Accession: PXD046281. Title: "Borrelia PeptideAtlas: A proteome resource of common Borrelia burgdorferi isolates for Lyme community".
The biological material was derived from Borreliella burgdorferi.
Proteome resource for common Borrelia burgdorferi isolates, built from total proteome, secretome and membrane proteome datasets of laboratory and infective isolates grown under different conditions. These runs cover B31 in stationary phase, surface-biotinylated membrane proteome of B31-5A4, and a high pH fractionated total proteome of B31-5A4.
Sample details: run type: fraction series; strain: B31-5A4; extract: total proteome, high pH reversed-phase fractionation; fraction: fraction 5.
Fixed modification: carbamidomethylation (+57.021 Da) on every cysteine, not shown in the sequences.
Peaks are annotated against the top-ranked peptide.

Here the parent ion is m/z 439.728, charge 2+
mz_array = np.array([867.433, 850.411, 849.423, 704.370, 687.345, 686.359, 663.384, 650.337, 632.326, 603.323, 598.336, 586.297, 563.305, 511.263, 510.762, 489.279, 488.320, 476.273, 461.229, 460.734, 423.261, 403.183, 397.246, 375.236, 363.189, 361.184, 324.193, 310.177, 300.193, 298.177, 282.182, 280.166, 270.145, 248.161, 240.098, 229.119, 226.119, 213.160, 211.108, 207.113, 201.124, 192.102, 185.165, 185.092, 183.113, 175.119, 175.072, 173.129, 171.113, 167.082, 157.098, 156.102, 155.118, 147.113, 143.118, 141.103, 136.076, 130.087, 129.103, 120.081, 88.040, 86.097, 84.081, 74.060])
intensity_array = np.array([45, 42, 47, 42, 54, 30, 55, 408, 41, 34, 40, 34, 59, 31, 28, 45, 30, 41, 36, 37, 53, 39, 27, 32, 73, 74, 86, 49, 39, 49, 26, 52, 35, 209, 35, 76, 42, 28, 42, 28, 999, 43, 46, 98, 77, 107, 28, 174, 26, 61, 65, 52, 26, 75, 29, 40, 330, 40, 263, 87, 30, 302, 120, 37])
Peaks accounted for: y1 = 147.113; y2 = 248.161; y3 = 363.189; y4 = 476.273; y5 = 563.305; y6 = 650.337; b2 = 229.119; b4 = 403.183; y1-H2O = 129.103; y1-NH3 = 130.087; y6-H2O = 632.326; b2-H2O = 211.108; a1 = 88.040; a2 = 201.124; int. SS = 175.072; T immonium = 74.060; K-NH3 immonium = 84.081; L/I immonium = 86.097
Matches:
- DISSLN[Deamidated]TK | 0.99
Modifications: deamidation on N6; Measured neutral mass: 877.441 Da; Order not shown by the fragments: D1-I2